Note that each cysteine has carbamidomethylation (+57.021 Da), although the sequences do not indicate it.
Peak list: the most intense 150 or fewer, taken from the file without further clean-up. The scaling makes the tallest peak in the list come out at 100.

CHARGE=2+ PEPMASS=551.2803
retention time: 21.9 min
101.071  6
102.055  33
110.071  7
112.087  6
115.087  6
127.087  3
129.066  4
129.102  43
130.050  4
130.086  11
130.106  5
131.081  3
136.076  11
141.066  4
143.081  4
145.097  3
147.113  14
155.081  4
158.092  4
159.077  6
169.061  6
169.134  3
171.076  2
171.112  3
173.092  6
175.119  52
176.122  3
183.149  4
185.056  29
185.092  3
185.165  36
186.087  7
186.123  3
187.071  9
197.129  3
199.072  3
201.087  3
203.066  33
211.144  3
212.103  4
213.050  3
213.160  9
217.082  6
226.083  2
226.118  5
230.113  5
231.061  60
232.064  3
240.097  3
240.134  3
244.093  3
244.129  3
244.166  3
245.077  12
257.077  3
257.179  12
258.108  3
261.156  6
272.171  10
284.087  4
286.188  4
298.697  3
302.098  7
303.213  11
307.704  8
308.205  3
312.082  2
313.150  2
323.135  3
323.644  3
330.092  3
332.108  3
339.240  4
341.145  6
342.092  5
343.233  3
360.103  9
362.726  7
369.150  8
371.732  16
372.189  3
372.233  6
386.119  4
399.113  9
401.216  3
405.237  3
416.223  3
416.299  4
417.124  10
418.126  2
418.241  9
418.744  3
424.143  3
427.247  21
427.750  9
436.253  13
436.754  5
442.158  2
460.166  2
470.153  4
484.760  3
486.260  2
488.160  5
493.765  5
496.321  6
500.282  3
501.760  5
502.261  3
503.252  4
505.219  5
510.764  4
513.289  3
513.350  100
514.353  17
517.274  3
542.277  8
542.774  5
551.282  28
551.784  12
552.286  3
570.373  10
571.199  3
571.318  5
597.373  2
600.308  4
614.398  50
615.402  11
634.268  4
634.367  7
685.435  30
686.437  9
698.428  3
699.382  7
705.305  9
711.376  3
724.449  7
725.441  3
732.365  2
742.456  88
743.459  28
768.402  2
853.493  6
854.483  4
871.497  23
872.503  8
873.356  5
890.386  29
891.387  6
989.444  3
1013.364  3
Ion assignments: internal GA-CO = 101.071; immonium E = 102.055; immonium R-NH3 = 112.087; internal GA = 129.066; internal AT-CO = 145.097; internal AT-H2O = 155.081; y1-NH3+ = 158.092; internal EG-CO = 159.077; internal EG-H2O = 169.061; internal AT = 173.092; y1+ = 175.119; y1+ M+1 = 176.122; internal PI-CO = 183.149; internal EG = 187.071; a2+ = 203.066; internal PI = 211.144; internal GAT-H2O = 212.103; b2-H2O+ = 213.050; internal DE-CO = 217.082; internal GAT = 230.113; b2+ = 231.061; b2+ M+1 = 232.064; internal EGA-H2O = 240.097; internal DE = 245.077; internal EGA = 258.108; internal DEG-H2O = 284.087; y2-NH3+ = 286.188; y5-H2O++ = 298.697; internal DEG = 302.098; y2+ = 303.213; y5++ = 307.704; y5++ M+1 = 308.205; a3+ = 332.108; internal PIK = 339.240; b3-H2O+ = 342.092; b3+ = 360.103; y7-H2O++ = 362.726; y7++ = 371.732; y7++ M+1 = 372.233; b4-H2O+ = 399.113; y3+ = 416.299; b4+ = 417.124; b4+ M+1 = 418.126; y8-H2O++ = 427.247; y8-H2O++ M+1 = 427.750; y8++ = 436.253; y8++ M+1 = 436.754; a5+ = 460.166; b5-H2O+ = 470.153; y9-H2O++ = 484.760; b5+ = 488.160; y9++ = 493.765; y4-NH3+ = 496.321; y4+ = 513.350; y4+ M+1 = 514.353; parent-H2O++ = 542.277; parent-H2O++ M+1 = 542.774; parent++ = 551.282; parent++ M+1 = 551.784; parent++ M+2 = 552.286; b6-H2O+ = 571.199; y5-NH3+ = 597.373; y5+ = 614.398; y5+ M+1 = 615.402; y6+ = 685.435; y6+ M+1 = 686.437; y7-H2O+ = 724.449; y7+ = 742.456; y7+ M+1 = 743.459; y8-H2O+ = 853.493; y8+ = 871.497; y8+ M+1 = 872.503
Candidates:
#1 DDEGATPIKR	99%
PTMs: none
Theoretical neutral mass: 1100.5462 Da
Cleavages seen: 9 of 9
Protein match: Ubiquitin carboxyl-terminal hydrolase 34 (USP34, Q70CQ2)

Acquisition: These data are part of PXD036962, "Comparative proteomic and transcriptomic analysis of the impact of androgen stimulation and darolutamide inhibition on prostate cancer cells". Organism of origin: Homo sapiens. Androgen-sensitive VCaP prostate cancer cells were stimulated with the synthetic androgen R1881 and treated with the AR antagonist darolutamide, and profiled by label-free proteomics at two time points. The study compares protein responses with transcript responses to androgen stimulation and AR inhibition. Sample conditions: strain: VCaP; material: prostate cancer cell line. Digest: trypsin. MS instrument: Q Exactive Plus | fragmentation: HCD.